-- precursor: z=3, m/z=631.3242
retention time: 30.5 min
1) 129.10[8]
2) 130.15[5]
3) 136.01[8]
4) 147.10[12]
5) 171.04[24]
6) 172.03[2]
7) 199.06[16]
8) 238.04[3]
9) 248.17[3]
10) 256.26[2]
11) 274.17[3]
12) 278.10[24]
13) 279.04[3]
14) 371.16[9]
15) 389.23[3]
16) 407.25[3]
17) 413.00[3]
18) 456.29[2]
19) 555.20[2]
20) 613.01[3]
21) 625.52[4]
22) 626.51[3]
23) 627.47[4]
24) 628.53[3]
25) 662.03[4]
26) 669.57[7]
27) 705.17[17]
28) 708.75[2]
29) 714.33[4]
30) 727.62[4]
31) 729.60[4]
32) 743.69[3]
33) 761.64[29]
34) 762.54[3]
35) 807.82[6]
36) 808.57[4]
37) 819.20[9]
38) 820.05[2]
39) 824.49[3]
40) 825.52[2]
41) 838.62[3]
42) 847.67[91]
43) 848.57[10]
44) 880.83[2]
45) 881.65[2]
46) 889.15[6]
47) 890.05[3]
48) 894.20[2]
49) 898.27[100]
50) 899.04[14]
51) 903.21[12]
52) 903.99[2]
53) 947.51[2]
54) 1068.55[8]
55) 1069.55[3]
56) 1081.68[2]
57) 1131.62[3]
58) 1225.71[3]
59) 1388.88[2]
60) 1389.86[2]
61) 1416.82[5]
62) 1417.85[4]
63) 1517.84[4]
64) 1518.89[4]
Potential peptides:
  PTGDLALRPGTVSGYEMK | 99%
Modifications: none | Formula: C82H134N22O27S | Precursor mass error: -0.1 ppm | Share of listed intensity explained: 73% | Bonds covered: 12 of 17 | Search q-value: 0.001 | Protein's organism: Mus musculus | Stretches of unproven order: P9-V12, S13-G14, Y15-E16
Assignments: {"y1": 147.10, "y2": 278.10, "y6": 714.33, "y10": 1068.55, "y11²⁺": 613.01, "y12²⁺": 669.57, "y13²⁺": 705.17, "y14²⁺": 761.64, "y15²⁺": 819.20, "y16²⁺": 847.67, "y17²⁺": 898.27, "b2": 199.06, "b3": 256.26, "b4": 371.16, "b6": 555.20, "b8": 824.49, "b14²⁺": 662.03, "b16²⁺": 807.82, "y1-H2O": 129.10, "y3-H2O": 389.23, "b3-H2O": 238.04, "a2": 171.04, "Y immonium": 136.01, "y10 M+1": 1069.55}

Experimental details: Taxonomy: Mus musculus. Sample details: strain: C57BL/6J; material: sciatic nerve myelin fraction (pooled nerves); extract: myelin isolated by sucrose gradient ultracentrifugation. The proteins underwent trypsin digestion. Mass spectrometer: Orbitrap Fusion Lumos. Fragmentation method: HCD. Fragments were measured at unit resolution, so match them within 0.5 m/z.